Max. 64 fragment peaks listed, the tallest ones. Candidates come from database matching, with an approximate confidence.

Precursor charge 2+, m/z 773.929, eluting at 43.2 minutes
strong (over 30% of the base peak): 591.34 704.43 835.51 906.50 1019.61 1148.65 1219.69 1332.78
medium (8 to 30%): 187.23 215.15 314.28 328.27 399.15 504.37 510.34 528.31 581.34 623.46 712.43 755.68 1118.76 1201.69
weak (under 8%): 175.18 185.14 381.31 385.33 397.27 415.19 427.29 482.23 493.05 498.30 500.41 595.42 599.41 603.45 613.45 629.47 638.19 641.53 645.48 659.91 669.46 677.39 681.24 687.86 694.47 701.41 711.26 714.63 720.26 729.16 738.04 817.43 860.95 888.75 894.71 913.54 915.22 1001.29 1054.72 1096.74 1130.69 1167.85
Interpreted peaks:
- y1+ +R, 175.18
- y4+ +SIE, 504.37
- y5+ +S, 591.34
- y6+ +L, 704.43
- y7+ +M, 835.51
- y8+ +A, 906.50
- y9+ +L, 1019.61
- y10+ +E, 1148.65
- y11+ +A, 1219.69
- y12+ +I, 1332.78
- b2+ +TL, 215.15
- b3+ +I, 328.27
- b5+ +AE, 528.31
- b6+ +L, 641.53
- b7+ +A, 712.43
- y7-H2O+, 817.43
- y11-H2O+, 1201.69
- b4-H2O+, 381.31
- b5-H2O+, 510.34
- b6-H2O+, 623.46
- b7-H2O+, 694.47
- a2+, 187.23
- a5+, 500.41
- a6+, 613.45
- b4+ or y3-H2O+, 399.15
Assignment: TLIAELAMLSSIER - 0.99
Mods: none; Monoisotopic mass: 1545.8436 Da; Matched intensity: 77%; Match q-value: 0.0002; Precursor neutral mass: 1545.843 Da

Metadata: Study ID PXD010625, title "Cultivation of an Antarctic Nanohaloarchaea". Recorded for this sample: run type: fraction series; organism: Candidatus Nanohaloarchaeum antarcticus with Halorubrum lacusprofundi (enrichment co-culture); material: cells (whole cell protein extract); extract: SDS-PAGE gel slice, in-gel trypsin digest; fraction: gel slice 95-175 kDa. Protease: trypsin. Instrument for these spectra: Orbitrap Fusion Lumos. Fragment tolerance: 0.5 m/z.